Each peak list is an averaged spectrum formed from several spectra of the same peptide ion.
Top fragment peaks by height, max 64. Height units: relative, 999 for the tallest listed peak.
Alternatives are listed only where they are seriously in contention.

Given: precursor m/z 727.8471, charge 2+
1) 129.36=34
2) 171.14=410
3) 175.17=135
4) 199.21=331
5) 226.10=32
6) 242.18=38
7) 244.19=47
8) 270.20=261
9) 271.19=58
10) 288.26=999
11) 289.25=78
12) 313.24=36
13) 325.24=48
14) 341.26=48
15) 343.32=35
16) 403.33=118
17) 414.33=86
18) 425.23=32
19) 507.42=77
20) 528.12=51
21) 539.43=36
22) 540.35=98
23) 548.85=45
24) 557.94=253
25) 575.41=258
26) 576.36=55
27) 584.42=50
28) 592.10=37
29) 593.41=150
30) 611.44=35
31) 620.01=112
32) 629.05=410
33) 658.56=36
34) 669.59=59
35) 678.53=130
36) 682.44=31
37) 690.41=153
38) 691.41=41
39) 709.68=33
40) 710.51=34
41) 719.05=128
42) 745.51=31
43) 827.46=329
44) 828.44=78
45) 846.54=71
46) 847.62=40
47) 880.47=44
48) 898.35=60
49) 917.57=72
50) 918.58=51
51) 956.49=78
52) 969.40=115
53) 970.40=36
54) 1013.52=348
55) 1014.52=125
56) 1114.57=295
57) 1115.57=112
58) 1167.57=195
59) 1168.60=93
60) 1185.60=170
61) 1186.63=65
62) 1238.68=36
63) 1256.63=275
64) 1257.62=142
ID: VVAATGEHDGDDLR
ID confidence: near certain
Mods: none
Matched intensity: 82%
Cleavages seen: 12 of 13
Residues whose order the peaks leave open: G10-D11
Fragment ions:
- a2, 171.14
- y1, 175.17
- b2, 199.21
- a3, 242.18
- b3, 270.20
- y2, 288.26
- a4, 313.24
- b4, 341.26
- y3, 403.33
- a5 or y7++, 414.33
- y9++, 507.42
- y10-H2O++, 548.85
- y10++, 557.94
- y5, 575.41
- y5 iso1, 576.36
- y11++, 593.41
- y12-H2O++, 620.01
- y12++, 629.05
- y13++, 678.53
- y6, 690.41
- y6 iso1, 691.41
- parent-H2O++, 719.05
- y7, 827.46
- y7 iso1, 828.44
- b9, 880.47
- y8, 956.49
- y9, 1013.52
- y9 iso1, 1014.52
- y10, 1114.57
- y10 iso1, 1115.57
- b12, 1167.57
- y11, 1185.60
- y11 iso1, 1186.63
- y12-H2O, 1238.68
- y12, 1256.63
- y12 iso1, 1257.62

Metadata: This sample is of Zea mays origin. Note that fragmentation was by HCD. Fragment m/z values are accurate only to about 0.5.